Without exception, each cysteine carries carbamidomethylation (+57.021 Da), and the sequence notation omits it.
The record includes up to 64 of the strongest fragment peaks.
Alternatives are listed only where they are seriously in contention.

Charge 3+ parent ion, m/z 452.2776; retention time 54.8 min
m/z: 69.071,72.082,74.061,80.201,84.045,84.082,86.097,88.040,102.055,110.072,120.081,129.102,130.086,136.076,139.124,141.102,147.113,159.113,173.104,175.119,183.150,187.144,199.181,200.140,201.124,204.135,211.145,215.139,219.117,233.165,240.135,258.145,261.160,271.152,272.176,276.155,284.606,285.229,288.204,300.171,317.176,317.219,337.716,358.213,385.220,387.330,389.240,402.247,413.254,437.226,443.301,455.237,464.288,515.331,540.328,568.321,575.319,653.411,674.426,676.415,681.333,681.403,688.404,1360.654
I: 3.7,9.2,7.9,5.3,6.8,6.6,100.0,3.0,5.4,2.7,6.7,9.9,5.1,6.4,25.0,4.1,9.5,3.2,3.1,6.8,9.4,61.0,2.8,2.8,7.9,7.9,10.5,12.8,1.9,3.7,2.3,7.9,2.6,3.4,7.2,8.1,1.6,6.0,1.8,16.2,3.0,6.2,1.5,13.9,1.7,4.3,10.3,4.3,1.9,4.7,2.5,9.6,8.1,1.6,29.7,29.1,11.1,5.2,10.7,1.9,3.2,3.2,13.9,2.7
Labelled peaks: y1^2+ = 74.061; imm K-NH3 = 84.082; imm L/I = 86.097; imm F = 120.081; y1-H2O = 129.102; y1-NH3 = 130.086; y1 = 147.113; y3^2+ = 159.113; y2 = 204.135; b4-H2O^2+ = 219.117; b2 = 271.152; y3 = 317.219; y6^2+ = 337.716; PIF internal = 358.213; b4-H2O = 437.226; b4 = 455.237; y4 = 464.288; a5 = 540.328; b5 = 568.321; a6 = 653.411; y6 = 674.426; b6 = 681.403
Matches:
1) RNPSIIPIFIGK 99%
PTMs: none; Theoretical neutral mass: 1353.8133 Da; Explained intensity: 48%; Bond coverage: 8 of 11; From protein: ABC transporter, solute-binding protein (FUT82_12855, A0A0B7H1U7); Residues: 177-188; Precursor neutral mass: 1353.811 Da

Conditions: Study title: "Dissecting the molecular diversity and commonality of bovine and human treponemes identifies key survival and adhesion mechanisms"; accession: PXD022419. Recorded for this sample: organism: Treponema phagedenis; material: cell pellet. The proteins underwent trypsin digestion. Analysis was carried out on Q Exactive.